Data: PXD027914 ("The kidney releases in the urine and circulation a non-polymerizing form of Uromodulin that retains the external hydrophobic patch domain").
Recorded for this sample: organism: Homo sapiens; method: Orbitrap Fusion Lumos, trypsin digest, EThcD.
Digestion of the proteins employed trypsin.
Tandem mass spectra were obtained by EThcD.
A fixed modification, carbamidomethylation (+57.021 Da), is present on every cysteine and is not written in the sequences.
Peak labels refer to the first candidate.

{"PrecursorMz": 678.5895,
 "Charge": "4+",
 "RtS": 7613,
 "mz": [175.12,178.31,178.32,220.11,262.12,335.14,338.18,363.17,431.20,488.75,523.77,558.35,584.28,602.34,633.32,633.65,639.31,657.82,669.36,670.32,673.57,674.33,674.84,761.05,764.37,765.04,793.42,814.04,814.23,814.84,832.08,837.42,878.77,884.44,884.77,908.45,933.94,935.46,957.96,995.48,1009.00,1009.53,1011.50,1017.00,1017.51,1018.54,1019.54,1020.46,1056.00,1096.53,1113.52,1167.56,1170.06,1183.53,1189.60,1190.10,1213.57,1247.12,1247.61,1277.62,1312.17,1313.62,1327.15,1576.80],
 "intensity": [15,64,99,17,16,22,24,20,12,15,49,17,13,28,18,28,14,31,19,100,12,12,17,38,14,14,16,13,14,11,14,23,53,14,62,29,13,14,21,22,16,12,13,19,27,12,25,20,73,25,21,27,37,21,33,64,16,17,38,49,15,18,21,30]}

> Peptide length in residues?
Peptide length = 25 residues.

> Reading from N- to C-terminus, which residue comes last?
Arginine, R.

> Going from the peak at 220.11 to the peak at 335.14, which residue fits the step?
They sit 115.03 apart, and that matches aspartate (D) (residue mass 115.03).

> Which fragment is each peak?
175.12 y(1)
761.05 y(21)+++
602.34 z(5)
488.75 z(8)++
1189.60 z(22)++
1247.12 z(23)++
431.20 b(4)
220.11 c(2)
335.14 c(3)
935.46 c(9)
1576.80 c(16)
1056.00 c(20)++
1113.52 c(21)++
1170.06 c(22)++
1213.57 c(23)++
1277.62 c(24)++
1190.10 z(22)++ M+1
1247.61 z(23)++ M+1

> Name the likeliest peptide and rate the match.
MADLPFVGSDVLGSAVCMDKDISKR - 99%

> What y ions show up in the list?
y1 and y21.

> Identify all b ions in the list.
b4.

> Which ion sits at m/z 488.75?
That peak, m/z 488.75, is z(8)++: the last 8 residues (MDKDISKR), charge 2+.

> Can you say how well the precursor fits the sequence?
theoretical_mz=678.5855; error=+5.9 ppm.